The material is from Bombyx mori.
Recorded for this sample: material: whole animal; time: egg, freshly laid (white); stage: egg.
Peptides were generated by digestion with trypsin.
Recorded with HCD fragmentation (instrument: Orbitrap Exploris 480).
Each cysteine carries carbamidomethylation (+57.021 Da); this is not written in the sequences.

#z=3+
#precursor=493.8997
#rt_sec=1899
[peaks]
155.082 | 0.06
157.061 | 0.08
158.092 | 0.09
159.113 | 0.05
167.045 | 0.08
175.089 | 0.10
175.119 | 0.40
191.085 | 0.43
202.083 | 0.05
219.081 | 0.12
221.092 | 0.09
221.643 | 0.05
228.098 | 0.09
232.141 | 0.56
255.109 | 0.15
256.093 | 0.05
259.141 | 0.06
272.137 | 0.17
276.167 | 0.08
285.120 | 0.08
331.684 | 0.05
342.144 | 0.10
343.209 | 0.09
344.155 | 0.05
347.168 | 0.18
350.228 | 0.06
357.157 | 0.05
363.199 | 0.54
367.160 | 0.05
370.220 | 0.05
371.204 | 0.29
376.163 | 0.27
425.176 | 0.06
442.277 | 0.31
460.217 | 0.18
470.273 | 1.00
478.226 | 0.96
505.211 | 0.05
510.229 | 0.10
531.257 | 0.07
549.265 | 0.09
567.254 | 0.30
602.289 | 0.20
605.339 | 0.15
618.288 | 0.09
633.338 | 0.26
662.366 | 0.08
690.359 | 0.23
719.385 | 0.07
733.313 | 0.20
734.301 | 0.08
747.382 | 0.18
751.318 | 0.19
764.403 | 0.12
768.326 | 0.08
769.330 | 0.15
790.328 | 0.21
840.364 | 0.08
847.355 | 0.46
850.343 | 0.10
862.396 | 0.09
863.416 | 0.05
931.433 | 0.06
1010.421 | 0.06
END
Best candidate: DRVVYGGN[-17.0265]SADSTR
Estimated confidence: 75%
Alternative assignments: -
Measured neutral mass: 1478.677 Da
Assigned peaks:
158.092	y1-NH3
175.119	y1
221.092	int. YG
255.109	b2-NH3
256.093	int. N[-17.0265]SA
259.141	y2-NH3
272.137	b2
276.167	y2
343.209	a3
363.199	y3
367.160	y7++
371.204	b3
442.277	a4
460.217	y4-H2O
470.273	b4
478.226	y4
531.257	y5-H2O
549.265	y5
605.339	a5
618.288	y6-H2O
633.338	b5
662.366	a6
690.359	b6
719.385	a7
733.313	y7
747.382	b7
790.328	y8
847.355	y9
931.433	b9
1010.421	y10